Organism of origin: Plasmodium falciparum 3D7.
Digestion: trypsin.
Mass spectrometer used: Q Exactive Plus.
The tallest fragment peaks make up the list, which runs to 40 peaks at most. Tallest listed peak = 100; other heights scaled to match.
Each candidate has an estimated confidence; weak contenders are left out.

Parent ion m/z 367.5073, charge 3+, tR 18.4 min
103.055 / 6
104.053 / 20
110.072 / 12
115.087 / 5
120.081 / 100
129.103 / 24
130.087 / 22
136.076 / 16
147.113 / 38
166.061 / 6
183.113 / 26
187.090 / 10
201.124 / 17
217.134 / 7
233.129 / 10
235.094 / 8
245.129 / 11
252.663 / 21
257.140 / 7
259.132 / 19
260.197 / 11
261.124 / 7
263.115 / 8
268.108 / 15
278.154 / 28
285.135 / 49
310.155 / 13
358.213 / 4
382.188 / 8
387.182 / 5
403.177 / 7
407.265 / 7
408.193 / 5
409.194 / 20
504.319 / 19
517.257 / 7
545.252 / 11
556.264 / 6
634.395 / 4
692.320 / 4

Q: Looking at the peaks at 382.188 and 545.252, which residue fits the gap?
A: Taking the difference yields 163.064, in agreement with tyrosine (Y), residue mass 163.063.

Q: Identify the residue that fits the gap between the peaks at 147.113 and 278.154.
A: Difference 131.041, in line with methionine (M) (residue mass 131.040).

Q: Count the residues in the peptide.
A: The peptide has 8 residues.

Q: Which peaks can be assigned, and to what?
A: 147.113 = y1; 278.154 = y2; 409.194 = y3; 556.264 = y4; 285.135 = b2; 382.188 = b3; 545.252 = b4; 692.320 = b5; 129.103 = y1-H2O; 130.087 = y1-NH3; 261.124 = y2-NH3; 403.177 = b6-H2O 2+; 257.140 = a2; 517.257 = a4; 408.193 = int PYF; 104.053 = imm M; 110.072 = imm H; 120.081 = imm F; 136.076 = imm Y

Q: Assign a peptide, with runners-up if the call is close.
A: FHPYFMMK
Match confidence: firm

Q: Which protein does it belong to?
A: Uncharacterized protein (PF3D7_1404200, Q8IM52), residues 80 to 87.

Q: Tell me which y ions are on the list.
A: y1, y2, y3 and y4.

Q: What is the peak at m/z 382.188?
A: The signal at m/z 382.188 is annotated b3: the first 3 residues (FHP), charge 1+.

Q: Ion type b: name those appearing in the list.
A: b2, b3, b4 and b5.